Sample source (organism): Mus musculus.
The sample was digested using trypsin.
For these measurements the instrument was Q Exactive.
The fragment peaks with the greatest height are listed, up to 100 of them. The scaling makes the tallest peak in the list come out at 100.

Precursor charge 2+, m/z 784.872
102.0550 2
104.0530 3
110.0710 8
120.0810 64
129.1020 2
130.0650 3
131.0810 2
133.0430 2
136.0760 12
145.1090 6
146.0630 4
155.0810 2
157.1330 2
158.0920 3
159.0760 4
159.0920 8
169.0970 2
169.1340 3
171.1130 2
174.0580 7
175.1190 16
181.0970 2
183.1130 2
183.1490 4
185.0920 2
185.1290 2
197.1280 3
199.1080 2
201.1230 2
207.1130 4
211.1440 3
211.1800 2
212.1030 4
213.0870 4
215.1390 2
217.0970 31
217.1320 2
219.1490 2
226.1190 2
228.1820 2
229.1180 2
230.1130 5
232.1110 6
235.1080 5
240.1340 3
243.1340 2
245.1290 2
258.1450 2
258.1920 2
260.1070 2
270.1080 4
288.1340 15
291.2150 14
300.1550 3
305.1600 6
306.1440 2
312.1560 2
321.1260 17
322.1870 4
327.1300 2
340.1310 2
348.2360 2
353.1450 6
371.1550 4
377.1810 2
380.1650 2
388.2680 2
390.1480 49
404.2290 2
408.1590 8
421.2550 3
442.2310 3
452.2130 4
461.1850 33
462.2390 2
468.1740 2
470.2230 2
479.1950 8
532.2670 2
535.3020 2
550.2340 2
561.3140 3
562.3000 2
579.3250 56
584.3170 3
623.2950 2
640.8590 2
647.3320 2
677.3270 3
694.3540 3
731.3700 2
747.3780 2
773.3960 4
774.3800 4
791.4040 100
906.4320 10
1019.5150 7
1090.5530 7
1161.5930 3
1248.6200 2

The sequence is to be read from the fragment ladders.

Precursor m/z 784.872 at 2+ works out to 1567.729 Da neutral mass.

y ions, from the C-terminus, starting at water plus a proton (19.018):
y1 175.1190: +156.1012 = R
y2 322.1870: +147.0680 = F
y3 421.2550: +99.0680 = V
y5 579.3250: +158.0700 = perhaps A + S, or G + T (order unknown)
y6 694.3540: +115.0290 = D
y7 791.4040: +97.0500 = P
y8 906.4320: +115.0280 = D
y9 1019.5150: +113.0830 = L/I
y10 1090.5530: +71.0380 = A
y11 1161.5930: +71.0400 = A
y12 1248.6200: +87.0270 = S
The whole peptide (MH+) lies 320.12 above the last y ion, matching unidentified residues

From a start of one proton (1.007), the b ions read from the N-terminal end:
b1 174.0580: +173.0507 = M with the terminal +42.01
b2 321.1260: +147.0680 = F
b3 408.1590: +87.0330 = S
b4 479.1950: +71.0360 = A
b5 550.2340: +71.0390 = A

Partial sequence: [+42.0106]-MFSAALDPD[gap 158.0700]VFR. Any L could be I.

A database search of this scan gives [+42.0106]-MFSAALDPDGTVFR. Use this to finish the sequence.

GT accounts for the 158.0700 gap (calc. 158.069).
Total: 1567.734 Da calculated, 1567.729 Da from the precursor.

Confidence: 99%
What each peak is:
791.4040 → y(7)
120.0810 → immonium F
579.3250 → y(5)
390.1480 → b(3)-H2O
461.1850 → b(4)-H2O
217.0970 → internal-FS-H2O
321.1260 → b(2)
175.1190 → y(1)
288.1340 → internal-FSA-H2O
906.4320 → y(8)
479.1950 → b(4)
408.1590 → b(3)
1090.5530 → y(10)
1019.5150 → y(9)
174.0580 → b(1)
305.1600 → y(2)-NH3
230.1130 → internal-SAA
235.1080 → internal-FS
146.0630 → a(1)
322.1870 → y(2)
159.0760 → internal-SA
774.3800 → y(7)-NH3
212.1030 → internal-SAA-H2O
371.1550 → internal-PDGT
213.0870 → internal-DP
773.3960 → y(7)-H2O
270.1080 → internal-PDG
207.1130 → internal-FS-CO
240.1340 → internal-GTV-H2O
694.3540 → y(6)
158.0920 → y(1)-NH3
1161.5930 → y(11)
677.3270 → y(6)-NH3
561.3140 → y(5)-H2O
104.0530 → immonium M
421.2550 → y(3)
300.1550 → internal-ALD
185.0920 → internal-DP-CO
377.1810 → internal-FSAA
404.2290 → y(3)-NH3
201.1230 → internal-TV
470.2230 → internal-PDGTV
229.1180 → internal-LD
306.1440 → internal-FSA
550.2340 → b(5)
562.3000 → y(5)-NH3
380.1650 → a(3)
157.1330 → internal-AL-CO
185.1290 → internal-AL
1248.6200 → y(12)
183.1130 → internal-TV-H2O
258.1450 → internal-GTV
131.0810 → internal-SA-CO